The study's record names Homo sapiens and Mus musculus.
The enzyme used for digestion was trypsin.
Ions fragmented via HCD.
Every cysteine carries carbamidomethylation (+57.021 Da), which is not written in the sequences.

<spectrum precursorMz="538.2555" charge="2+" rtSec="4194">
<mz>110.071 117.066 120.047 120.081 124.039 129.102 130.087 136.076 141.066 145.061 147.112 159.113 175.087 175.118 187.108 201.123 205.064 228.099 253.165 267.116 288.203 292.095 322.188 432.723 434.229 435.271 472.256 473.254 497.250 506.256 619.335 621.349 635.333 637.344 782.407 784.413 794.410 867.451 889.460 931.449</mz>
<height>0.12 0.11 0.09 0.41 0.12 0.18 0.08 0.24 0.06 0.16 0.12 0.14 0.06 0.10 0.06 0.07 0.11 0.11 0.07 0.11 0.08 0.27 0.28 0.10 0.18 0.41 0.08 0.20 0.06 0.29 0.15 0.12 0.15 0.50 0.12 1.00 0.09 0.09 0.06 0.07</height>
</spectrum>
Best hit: SGM[Oxidation]FW[Oxidation]LRF
Confidence: medium
Measured neutral mass: 1074.496 Da
Identified fragments: a2 117.066, immonium F 120.081, b2 145.061, internal GM[Oxidation] 205.064, b3-CH4SO 228.099, b3 292.095, y2 322.188, y3 435.271, precursor-CH4SO++ 506.256, y4-H2O 619.335, y4 637.344, y5 784.413, y6-CH4SO 867.451, y6 931.449